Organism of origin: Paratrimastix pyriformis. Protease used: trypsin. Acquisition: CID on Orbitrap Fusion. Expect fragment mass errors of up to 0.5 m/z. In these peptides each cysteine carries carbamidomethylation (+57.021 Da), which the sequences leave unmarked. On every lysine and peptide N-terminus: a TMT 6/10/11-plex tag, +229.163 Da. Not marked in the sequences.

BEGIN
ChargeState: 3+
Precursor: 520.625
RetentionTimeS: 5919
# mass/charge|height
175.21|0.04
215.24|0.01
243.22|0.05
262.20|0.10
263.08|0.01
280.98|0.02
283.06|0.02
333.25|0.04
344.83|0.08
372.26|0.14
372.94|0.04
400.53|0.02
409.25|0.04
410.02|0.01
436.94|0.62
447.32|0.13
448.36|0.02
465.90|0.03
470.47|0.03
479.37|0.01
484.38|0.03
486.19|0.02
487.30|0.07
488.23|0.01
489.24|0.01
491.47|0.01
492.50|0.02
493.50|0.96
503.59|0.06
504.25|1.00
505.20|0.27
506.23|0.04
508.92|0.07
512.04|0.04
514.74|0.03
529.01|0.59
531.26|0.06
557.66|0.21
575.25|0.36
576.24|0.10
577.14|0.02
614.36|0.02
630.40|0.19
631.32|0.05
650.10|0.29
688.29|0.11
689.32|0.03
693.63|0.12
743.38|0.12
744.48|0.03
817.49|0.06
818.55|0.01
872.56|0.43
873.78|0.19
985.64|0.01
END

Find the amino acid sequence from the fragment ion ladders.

In neutral form, the 3+ precursor at m/z 520.625 has a mass of 1558.853 Da.

The y series is read from the C-terminus and starts from water plus a proton (19.018):
y1 175.21: +156.19 = R
y2 262.20: +86.99 = S
y3 333.25: +71.05 = A
y4 447.32: +114.07 = N
y5 504.25: +56.93 = G
y6 575.25: +71.00 = A
y7 688.29: +113.04 = L/I
y8 817.49: +129.20 = E
From the last y ion to the intact peptide (MH+): 742.37 = a mass that would fit K(+229.16) + R, after taking off the terminal +229.16

b ladder as read from the N-terminus, with a proton (1.007) as the base:
b(n) 531.26: +530.25 = a mass that would fit D + W, after taking off the terminal +229.16
b(n) 630.40: +99.14 = V
b(n) 743.38: +112.98 = L/I
b(n) 872.56: +129.18 = E
b(n) 985.64: +113.08 = L/I

Putting the steps together: [530.25]VLELAGNASR. This is not a full sequence. L = Leu or Ile.

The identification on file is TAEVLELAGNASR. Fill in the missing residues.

(+229.16)-TAE accounts for the 530.25 gap (calc. 530.290).
Peptide mass: 1558.852 Da (calculated).

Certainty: confident
Explained peaks: y(1) 175.21 | y(2) 262.20 | y(3) 333.25 | y(7)++ 344.83 | b(5)++ 372.26 | y(8)++ 409.25 | b(6)++ 436.94 | y(4) 447.32 | y(4) isotope 448.36 | y(9)++ 465.90 | b(7)-H2O++ 484.38 | y(5)-NH3 487.30 | y(5)-NH3 isotope 488.23 | b(7)++ 493.50 | y(5) 504.25 | y(5) isotope 505.20 | parent-H2O+++ 514.74 | b(8)++ 529.01 | b(3) 531.26 | b(9)++ 557.66 | y(6) 575.25 | y(6) isotope 576.24 | b(10)++ 614.36 | b(4) 630.40 | b(4) isotope 631.32 | b(11)++ 650.10 | y(7) 688.29 | y(7) isotope 689.32 | b(12)++ 693.63 | b(5) 743.38 | b(5) isotope 744.48 | y(8) 817.49 | y(8) isotope 818.55 | b(6) 872.56 | b(7) 985.64